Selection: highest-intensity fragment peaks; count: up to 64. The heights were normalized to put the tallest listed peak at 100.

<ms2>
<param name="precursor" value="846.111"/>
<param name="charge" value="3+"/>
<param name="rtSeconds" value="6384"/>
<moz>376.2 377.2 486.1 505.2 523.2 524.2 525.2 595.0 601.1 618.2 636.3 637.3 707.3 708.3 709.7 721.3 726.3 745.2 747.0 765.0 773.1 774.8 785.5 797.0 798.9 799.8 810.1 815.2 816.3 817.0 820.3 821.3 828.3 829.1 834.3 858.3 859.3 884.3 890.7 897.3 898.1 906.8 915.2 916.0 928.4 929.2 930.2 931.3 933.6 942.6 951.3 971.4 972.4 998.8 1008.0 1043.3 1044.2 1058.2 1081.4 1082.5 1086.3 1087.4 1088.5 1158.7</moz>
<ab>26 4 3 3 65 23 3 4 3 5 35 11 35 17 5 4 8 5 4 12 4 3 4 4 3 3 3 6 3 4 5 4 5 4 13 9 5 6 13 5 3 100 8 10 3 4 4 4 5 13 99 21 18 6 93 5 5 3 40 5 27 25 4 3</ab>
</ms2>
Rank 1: [+229.1629]-DDNGNILDPDETSTIALFK[+229.1629] 99%
Modifications: a TMT 6/10/11-plex tag on the N-terminus and a TMT 6/10/11-plex tag on K19; Formula: C105[13C]8H180N24[15N]2O39; Intensity explained: 61%; Backbone bonds with an ion: 9 of 18; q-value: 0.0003; Taxon: Homo sapiens; Residues whose order the peaks leave open: D1-N5, P9-T12, S13-I15
Peak labels: 376.2 = y1, 377.2 = y1 13C, 523.2 = y2, 524.2 = y2 13C, 636.3 = y3, 637.3 = y3 13C, 707.3 = y4, 708.3 = y4 13C, 726.3 = y11(2+), 745.2 = b5, 765.0 = b12(2+), 858.3 = b6, 859.3 = b6 13C, 915.2 = b15(2+), 951.3 = b16(2+), 971.4 = b7, 1008.0 = b17(2+), 1081.4 = b18(2+), 1086.3 = b8

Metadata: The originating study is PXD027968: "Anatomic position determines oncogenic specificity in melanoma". Taxon: Homo sapiens. Conditions of this sample: strain: WM3918; material: melanoma cells; genotype: CRKL overexpression; extract: anti-V5 immunoprecipitation; multiplexed groups: V5-tagged CRKL bait (6 replicates) and untagged CRKL control (5 replicates). Digestion: trypsin. Run on Orbitrap Fusion Lumos, fragmented with CID. Low-resolution MS/MS; allow 0.5 m/z on fragment masses.